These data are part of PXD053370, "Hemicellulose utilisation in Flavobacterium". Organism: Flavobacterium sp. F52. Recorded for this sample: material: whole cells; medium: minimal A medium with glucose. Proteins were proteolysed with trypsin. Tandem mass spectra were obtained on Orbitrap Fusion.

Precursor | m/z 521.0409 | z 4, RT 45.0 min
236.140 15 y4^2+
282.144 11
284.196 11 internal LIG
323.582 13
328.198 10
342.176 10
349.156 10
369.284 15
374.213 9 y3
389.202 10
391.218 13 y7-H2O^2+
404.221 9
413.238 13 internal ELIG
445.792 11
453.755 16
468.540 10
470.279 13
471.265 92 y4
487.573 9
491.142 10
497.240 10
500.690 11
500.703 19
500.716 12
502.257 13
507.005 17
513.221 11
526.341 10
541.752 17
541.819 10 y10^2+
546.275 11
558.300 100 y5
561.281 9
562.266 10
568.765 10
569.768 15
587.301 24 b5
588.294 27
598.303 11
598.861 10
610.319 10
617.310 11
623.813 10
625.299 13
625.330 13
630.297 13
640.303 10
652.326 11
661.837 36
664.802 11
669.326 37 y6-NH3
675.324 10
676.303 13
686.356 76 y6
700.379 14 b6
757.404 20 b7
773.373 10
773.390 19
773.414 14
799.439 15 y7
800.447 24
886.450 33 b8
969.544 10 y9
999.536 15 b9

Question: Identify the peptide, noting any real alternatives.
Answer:
#1 SKEELIGEIIGLLQSPAQR [probable]

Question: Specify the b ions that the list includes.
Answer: b5, b6, b7, b8 and b9.

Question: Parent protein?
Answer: Large ribosomal subunit protein uL10 (rplJ, A0A1G5K907, Flavobacterium anhuiense), residues 131 to 149.